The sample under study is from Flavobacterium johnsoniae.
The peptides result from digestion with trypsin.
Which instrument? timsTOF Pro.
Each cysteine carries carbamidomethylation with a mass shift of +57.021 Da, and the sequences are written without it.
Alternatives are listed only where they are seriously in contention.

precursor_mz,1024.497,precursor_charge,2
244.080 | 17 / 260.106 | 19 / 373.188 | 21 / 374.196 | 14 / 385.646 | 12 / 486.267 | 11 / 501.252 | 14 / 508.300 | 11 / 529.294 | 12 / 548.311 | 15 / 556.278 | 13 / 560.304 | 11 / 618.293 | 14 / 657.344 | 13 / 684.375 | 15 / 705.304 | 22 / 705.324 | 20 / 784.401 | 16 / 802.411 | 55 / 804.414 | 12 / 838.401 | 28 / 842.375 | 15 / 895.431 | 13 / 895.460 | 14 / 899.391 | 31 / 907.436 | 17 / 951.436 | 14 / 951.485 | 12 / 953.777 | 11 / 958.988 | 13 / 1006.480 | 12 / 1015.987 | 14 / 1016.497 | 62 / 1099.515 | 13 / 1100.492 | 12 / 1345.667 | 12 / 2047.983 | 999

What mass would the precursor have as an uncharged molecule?
Take the m/z, subtract 1.00728, multiply what remains by 2, and you get 2046.979 Da.

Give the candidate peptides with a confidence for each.
MQLLSSAAFSLGHGGNDSQK - high

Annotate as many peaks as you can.
b2: 260.106
b3: 373.188
b4: 486.267
b5-NH3: 556.278
y7: 705.324
b8-H2O: 784.401
b8: 802.411
y17 2+: 838.401
y8: 842.375
y9: 899.391
b19 2+: 951.436
y19 2+: 958.988
precursor-NH3 2+: 1015.987
y11: 1099.515
precursor: 2047.983

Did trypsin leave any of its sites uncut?
There are none.

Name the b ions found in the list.
b2, b3, b4, b8 and b19.